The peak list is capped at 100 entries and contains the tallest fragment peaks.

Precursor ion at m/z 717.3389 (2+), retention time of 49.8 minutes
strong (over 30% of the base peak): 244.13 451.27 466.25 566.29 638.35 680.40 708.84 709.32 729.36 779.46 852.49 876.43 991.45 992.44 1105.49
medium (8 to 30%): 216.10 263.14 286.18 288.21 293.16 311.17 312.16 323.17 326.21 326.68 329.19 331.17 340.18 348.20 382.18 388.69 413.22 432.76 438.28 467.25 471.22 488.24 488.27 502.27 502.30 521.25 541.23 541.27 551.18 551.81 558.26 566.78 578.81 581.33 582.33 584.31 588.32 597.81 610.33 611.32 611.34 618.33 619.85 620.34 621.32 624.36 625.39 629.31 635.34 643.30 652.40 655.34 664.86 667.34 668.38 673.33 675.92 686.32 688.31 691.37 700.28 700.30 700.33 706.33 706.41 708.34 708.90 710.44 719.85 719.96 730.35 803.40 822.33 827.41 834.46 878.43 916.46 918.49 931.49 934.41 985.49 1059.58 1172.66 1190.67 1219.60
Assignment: NTLNDFYDYLR
Match confidence: very high
Alternatives: none found
PTMs: none; Chemical formula: C65H92N16O21; Monoisotopic mass: 1432.6623 Da; Explained intensity: 26%; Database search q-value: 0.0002; Neutral mass: 1432.663 Da; Stretches of unproven order: N1-L3, L10-R11
Fragment ions:
288.21	y2
311.17	b3-H2O
312.16	b3-NH3
329.19	b3
451.27	y3
541.23	b5-NH3
558.26	b5
566.29	y4
708.34	prec-H2O++
729.36	y5
876.43	y6
991.45	y7
1105.49	y8

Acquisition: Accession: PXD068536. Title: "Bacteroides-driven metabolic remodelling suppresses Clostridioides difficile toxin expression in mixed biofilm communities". The sample derives from Phocaeicola dorei CL02T00C15. Sample details: strain: CL02T00C15; medium: SAB+ broth. For digestion, trypsin was used. Spectra from timsTOF Pro.